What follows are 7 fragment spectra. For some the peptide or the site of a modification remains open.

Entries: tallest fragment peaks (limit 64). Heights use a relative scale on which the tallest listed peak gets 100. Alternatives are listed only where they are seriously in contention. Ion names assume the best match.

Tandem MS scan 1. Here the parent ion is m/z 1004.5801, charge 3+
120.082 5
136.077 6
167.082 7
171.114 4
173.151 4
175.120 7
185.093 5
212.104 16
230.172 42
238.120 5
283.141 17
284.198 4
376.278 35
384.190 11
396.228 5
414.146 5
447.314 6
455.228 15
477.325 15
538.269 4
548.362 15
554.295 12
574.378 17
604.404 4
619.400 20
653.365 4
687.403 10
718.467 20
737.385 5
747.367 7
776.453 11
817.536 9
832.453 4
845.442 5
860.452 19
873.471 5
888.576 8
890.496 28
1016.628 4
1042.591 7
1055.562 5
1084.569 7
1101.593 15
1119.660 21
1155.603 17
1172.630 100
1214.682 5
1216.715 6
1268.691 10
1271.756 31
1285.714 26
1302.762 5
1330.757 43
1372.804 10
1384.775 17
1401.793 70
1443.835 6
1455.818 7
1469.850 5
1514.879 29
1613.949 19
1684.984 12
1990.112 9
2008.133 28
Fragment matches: 376.278 y1 +K[TMT6plex] | 477.325 y2 +T | 548.362 y3 +A | 619.400 y4 +A | 718.467 y5 +V | 817.536 y6 +V | 888.576 y7 +A | 1016.628 y8 +Q | 1271.756 y11 +PSA | 1372.804 y12 +T | 1443.835 y13 +A | 604.404 b3 +K[TMT6plex]FV | 776.453 b5 +GD | 890.496 b6 +N | 1101.593 b8 +PN | 1172.630 b9 +A | 1285.714 b10 +I | 1384.775 b11 +V | 1455.818 b12 +A | 873.471 b6-NH3 | 1084.569 b8-NH3 | 1155.603 b9-NH3 | 1268.691 b10-NH3 | 167.082 internal PS-H2O | 171.114 internal VA | 185.093 internal PS | 212.104 internal NP | 283.141 internal PNA | 284.198 internal AIV | 384.190 internal PSAQ | 396.228 internal PNAI | 455.228 internal PSAQA | 554.295 internal PSAQAV | 120.082 immonium F | 230.172 intact tag
Call: K[TMT6plex]FVGDNPNAIVAIATPSAQAVVAATK[TMT6plex] (0.80); alternatively [TMT6plex]-KFVGDNPNAIVAIATPSAQAVVAATK[TMT6plex] (0.20)
The fragments leave the site open.
Protein's organism: Cupriavidus necator

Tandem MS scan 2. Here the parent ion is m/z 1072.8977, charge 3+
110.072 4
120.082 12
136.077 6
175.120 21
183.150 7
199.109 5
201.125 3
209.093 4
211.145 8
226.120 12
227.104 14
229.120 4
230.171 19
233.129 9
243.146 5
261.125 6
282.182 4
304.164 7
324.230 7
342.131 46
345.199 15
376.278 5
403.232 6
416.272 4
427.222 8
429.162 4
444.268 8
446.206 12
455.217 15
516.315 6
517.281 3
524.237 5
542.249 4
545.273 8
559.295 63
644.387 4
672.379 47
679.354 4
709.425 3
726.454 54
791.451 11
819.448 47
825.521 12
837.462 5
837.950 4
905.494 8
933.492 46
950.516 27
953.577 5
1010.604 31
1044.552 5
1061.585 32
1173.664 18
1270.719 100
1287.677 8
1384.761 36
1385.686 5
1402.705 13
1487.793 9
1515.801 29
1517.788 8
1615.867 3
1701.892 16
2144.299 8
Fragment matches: 175.120 y1 +R | 304.164 y2 +E | 403.232 y3 +V | 516.315 y4 +L | 726.454 y6 +PI | 825.521 y7 +V | 953.577 y8 +Q | 1010.604 y9 +G | 1173.664 y10 +Y | 1270.719 y11 +P | 1384.761 y12 +N | 1061.585 b7 | 1287.677 b9 +PE | 1402.705 b10 +D | 1515.801 b11 +I | 1701.892 b13 +SV | 709.425 y6-NH3 | 1044.552 b7-NH3 | 1385.686 b10-NH3 | 1487.793 a11 | 183.150 internal PI-CO | 199.109 internal PE-CO | 201.125 internal IS | 209.093 internal PE-H2O | 211.145 internal PI | 227.104 internal PE | 229.120 internal DL | 233.129 internal PY-CO | 261.125 internal PY | 324.230 internal PIL | 342.131 internal PED | 446.206 internal PYGQ | 455.217 internal PEDI | 542.249 internal PEDIS | 545.273 internal PYGQV | 120.082 immonium F | 136.077 immonium Y | 230.171 intact tag
Call: DVDLFNK[TMT6plex]PEDISVMNPYGQVPILVER (0.99)
Backbone bonds with an ion: 16 of 25; Protein's organism: Cupriavidus necator

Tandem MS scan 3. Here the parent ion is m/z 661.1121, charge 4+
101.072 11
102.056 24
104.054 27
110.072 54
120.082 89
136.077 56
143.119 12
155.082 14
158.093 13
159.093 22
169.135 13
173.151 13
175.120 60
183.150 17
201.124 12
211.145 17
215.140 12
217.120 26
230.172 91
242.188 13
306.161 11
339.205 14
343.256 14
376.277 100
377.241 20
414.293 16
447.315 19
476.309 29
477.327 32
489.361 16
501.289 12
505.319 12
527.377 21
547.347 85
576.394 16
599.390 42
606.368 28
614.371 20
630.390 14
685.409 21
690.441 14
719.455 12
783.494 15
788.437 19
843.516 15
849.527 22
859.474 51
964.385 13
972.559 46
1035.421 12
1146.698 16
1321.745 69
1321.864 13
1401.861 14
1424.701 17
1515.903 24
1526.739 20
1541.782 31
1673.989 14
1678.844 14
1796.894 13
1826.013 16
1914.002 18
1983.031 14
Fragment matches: 175.120 y1 +R | 599.390 y5 | 377.241 b1 +[TMT6plex]-F | 476.309 b2 +V | 547.347 b3 +A | 1424.701 b12 | 158.093 y1-NH3 | 339.205 internal ALPG | 102.056 immonium E | 110.072 immonium H | 120.082 immonium F | 230.172 intact tag
Call: [TMT6plex]-FVALPGESGELGILPGHTPLITR with a calcium ion in place of two protons (+37.947 Da); the site is not settled (0.40)

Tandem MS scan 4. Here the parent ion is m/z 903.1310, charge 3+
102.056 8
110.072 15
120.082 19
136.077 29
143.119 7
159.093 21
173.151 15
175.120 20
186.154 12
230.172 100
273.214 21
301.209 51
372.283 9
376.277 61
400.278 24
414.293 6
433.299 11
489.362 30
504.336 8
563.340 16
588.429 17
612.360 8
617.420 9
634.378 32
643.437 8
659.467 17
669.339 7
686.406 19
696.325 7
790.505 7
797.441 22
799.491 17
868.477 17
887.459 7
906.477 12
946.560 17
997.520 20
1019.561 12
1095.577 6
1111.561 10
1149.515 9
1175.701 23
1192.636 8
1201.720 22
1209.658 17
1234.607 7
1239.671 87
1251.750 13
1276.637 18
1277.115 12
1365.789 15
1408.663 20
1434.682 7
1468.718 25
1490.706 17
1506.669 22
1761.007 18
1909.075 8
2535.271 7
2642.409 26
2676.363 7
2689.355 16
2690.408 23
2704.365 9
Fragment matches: 376.277 y1 +K[TMT6plex] | 489.362 y2 +L | 588.429 y3 +V | 659.467 y4 +A | 790.505 y5 +M | 1201.720 y9 | 301.209 b1 +[TMT6plex]-A | 400.278 b2 +V | 563.340 b3 +Y | 634.378 b4 +A | 797.441 b5 +Y | 868.477 b6 +A | 997.520 b7 +E | 1111.561 b8 +N | 1506.669 b11 +IED[Cation:K] | 669.339 y10-NH3^2 | 273.214 a1 | 372.283 a2 | 102.056 immonium E | 136.077 immonium Y | 230.172 intact tag
Call: [TMT6plex]-AVYAYAENIEDPNSLMAVLK[TMT6plex] with a potassium ion in place of a proton (+37.956 Da) (unlocalised) (0.90)
Protein's organism: Cupriavidus necator

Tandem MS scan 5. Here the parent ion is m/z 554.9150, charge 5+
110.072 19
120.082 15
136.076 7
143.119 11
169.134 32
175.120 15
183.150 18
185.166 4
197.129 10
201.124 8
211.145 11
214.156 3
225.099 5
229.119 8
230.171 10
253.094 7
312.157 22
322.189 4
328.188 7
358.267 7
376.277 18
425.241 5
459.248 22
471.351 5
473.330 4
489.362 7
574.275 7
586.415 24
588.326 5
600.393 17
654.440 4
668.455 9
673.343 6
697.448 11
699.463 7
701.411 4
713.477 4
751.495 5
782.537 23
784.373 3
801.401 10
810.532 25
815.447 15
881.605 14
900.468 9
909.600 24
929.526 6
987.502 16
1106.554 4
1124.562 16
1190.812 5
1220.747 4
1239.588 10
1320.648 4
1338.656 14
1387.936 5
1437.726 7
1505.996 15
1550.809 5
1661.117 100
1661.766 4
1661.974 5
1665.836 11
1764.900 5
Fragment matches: 175.120 y1 +R | 322.189 y2 +F | 459.248 y3 +H | 574.275 y4 +D | 673.343 y5 +V | 801.401 y6 +Q | 900.468 y7 +V | 987.502 y8 +S | 1124.562 y9 +H | 1239.588 y10 +D | 1338.656 y11 +V | 1437.726 y12 +V | 1550.809 y13 +L | 1665.836 y14 +D | 1764.900 y15 +V | 358.267 b1 +[TMT6plex]-K | 471.351 b2 +I | 600.393 b3 +E | 697.448 b4 +P | 810.532 b5 +L | 909.600 b6 +V | 1220.747 b9 +PVD | 784.373 y6-NH3 | 1106.554 y9-H2O | 1320.648 y11-H2O | 782.537 a5 | 881.605 a6 | 312.157 internal PVD | 328.188 internal VDL | 425.241 internal PVDL | 110.072 immonium H | 120.082 immonium F | 230.171 intact tag
Call: [TMT6plex]-KIEPLVPVDLVVDHSVQVDHFR (0.90); alternatively K[TMT6plex]IEPLVPVDLVVDHSVQVDHFR (0.05)
The fragments leave the site open.
Backbone bonds with an ion: 21 of 21; Protein's organism: Cupriavidus necator

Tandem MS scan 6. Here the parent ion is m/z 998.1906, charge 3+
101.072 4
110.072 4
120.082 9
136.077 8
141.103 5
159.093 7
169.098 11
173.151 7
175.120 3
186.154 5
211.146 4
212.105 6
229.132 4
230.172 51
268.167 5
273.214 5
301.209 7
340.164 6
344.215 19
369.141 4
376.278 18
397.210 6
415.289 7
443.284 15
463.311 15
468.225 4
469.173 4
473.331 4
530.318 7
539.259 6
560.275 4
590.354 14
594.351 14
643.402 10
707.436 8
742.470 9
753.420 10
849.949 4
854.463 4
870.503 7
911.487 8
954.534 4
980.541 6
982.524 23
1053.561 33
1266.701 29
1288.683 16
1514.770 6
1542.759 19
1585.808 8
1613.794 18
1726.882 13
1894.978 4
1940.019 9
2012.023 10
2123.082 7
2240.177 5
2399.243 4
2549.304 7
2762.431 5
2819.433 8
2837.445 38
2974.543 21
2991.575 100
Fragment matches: none made
Call: not identified

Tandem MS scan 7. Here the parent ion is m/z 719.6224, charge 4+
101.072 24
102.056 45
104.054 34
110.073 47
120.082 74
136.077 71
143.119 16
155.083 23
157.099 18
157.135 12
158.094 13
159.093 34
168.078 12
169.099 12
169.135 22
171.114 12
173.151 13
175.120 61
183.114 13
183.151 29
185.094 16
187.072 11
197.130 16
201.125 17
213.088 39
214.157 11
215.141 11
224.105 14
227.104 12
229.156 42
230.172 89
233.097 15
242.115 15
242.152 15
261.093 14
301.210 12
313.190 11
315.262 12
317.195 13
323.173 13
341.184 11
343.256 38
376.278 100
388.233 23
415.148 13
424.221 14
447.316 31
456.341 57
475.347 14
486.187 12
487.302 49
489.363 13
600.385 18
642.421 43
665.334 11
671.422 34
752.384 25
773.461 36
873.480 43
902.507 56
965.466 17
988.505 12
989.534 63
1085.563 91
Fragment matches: 175.120 y1 +R | 317.195 y3 +AA | 388.233 y4 +A | 487.302 y5 +V | 600.385 y6 +I | 671.422 y7 +A | 873.480 y9 +SD | 988.505 y10 +D | 1085.563 y11 +P | 343.256 b1 +[TMT6plex]-L | 456.341 b2 +I | 642.421 b3 +W | 773.461 b4 +M | 902.507 b5 +E | 989.534 b6 +S | 158.094 y1-NH3 | 315.262 a1 | 143.119 internal VA-CO | 155.083 internal PG | 157.099 internal SP-CO | 169.135 internal VP-CO | 171.114 internal VA | 183.114 internal VT-H2O | 185.094 internal SP | 187.072 internal DA | 197.130 internal VP | 201.125 internal VT | 213.088 internal PD | 224.105 internal SPG-H2O | 233.097 internal TM | 242.115 internal SPG | 242.152 internal VAA | 261.093 internal ME | 313.190 internal VAAA | 341.184 internal PGSV | 415.148 internal PDSD | 486.187 internal PDSDA | 102.056 immonium E | 104.054 immonium M | 159.093 immonium W | 230.172 intact tag
Call: [TMT6plex]-LIWMESPGSVTMEVPDSDAIVAAAR at M+1 (0.99)
Backbone bonds with an ion: 15 of 24; Protein's organism: Cupriavidus necator

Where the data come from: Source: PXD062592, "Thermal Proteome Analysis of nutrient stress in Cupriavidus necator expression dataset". The sample derives from Cupriavidus necator H16. Digestion of the proteins employed trypsin. Data were collected on Q Exactive. Fragments with a clear isotope pattern were recalculated as singly charged ions.